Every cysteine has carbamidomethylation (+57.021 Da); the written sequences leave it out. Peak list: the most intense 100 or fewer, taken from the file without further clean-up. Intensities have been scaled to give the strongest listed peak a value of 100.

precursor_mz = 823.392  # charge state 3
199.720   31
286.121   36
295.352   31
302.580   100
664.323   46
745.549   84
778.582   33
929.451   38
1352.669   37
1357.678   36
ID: GPMLMTDFFALTVDHQPFNMR (prob. 0.60) / something unlisted (prob. 0.40)
Measured neutral mass: 2467.154 Da
Fragment annotation:
b3 286.121
y5 664.323
y7 929.451
y11 1357.678

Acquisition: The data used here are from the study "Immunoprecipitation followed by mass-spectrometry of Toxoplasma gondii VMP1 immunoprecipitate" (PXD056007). This sample is of Toxoplasma gondii RH origin. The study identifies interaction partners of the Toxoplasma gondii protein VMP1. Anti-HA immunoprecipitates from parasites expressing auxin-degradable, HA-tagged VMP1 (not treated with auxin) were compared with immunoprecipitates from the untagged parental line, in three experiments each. The sample: strain: RH TIR1; material: tachyzoites grown in human foreskin fibroblasts; genotype: VMP1 auxin-inducible degron, HA-tagged; treatment: no auxin (IAA); time: 48 h post-infection; extract: anti-HA immunoprecipitate. Enzymatic digestion was performed using trypsin. The spectra come from Q Exactive HF, and fragmentation was by HCD.